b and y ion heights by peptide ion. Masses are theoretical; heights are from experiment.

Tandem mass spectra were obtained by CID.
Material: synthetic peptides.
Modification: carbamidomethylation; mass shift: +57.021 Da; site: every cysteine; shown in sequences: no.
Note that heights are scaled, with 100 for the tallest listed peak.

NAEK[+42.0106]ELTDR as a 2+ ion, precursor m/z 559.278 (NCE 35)
BEGIN PEAKS
175.1190 8 (y1);
186.0873 20 (b2);
290.1459 26 (y2);
315.1299 24 (b3);
391.1936 78 (y3);
402.2165 6 (y6^2);
466.7378 55 (y7^2);
485.2354 36 (b4);
502.2564 37 (y8^2);
504.2776 50 (y4);
614.2780 24 (b5);
633.3203 86 (y5);
727.3621 33 (b6);
803.4258 100 (y6);
828.4098 14 (b7);
932.4683 84 (y7);
943.4367 7 (b8);
1003.5055 2 (y8)
END PEAKS

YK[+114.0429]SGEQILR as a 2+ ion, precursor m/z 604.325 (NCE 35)
BEGIN PEAKS
175.1190 1 (y1);
288.2030 5 (y2);
401.2871 4 (y3);
406.2085 24 (b2);
493.2405 8 (b3);
517.2693 2 (b8^2);
522.7935 14 (y8^2);
529.3456 7 (y4);
550.2620 1 (b4);
658.3882 2 (y5);
679.3046 3 (b5);
715.4097 18 (y6);
802.4418 100 (y7);
807.3632 2 (b6);
920.4472 3 (b7);
1033.5312 4 (b8)
END PEAKS

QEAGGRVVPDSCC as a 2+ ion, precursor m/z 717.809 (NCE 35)
BEGIN PEAKS
339.0791 3 (y2);
426.1112 3 (y3);
541.1381 1 (y4);
548.7727 15 (b11^2);
589.2581 2 (y11^2);
599.2896 2 (b6);
628.7880 8 (b12^2);
638.1909 100 (y5);
653.7794 2 (y12^2);
698.3580 3 (b7);
737.2593 3 (y6);
797.4265 66 (b8);
836.3277 2 (y7);
992.4288 2 (y8);
1009.5061 5 (b10);
1096.5382 2 (b11);
1106.4717 2 (y10);
1177.5089 3 (y11);
1256.5688 2 (b12)
END PEAKS

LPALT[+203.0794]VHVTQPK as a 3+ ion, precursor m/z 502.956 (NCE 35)
BEGIN PEAKS
186.6157 53 (y3^2);
211.1441 20 (b2);
244.1656 13 (y2);
282.1812 13 (b3);
395.2653 7 (b4);
468.2635 7 (b7^2);
473.2718 13 (y4);
556.8010 7 (y8^2);
572.3402 13 (y5);
613.3430 20 (y9^2);
648.8615 100 (y10^2);
697.3879 73 (y11^2);
709.3992 20 (y6)
END PEAKS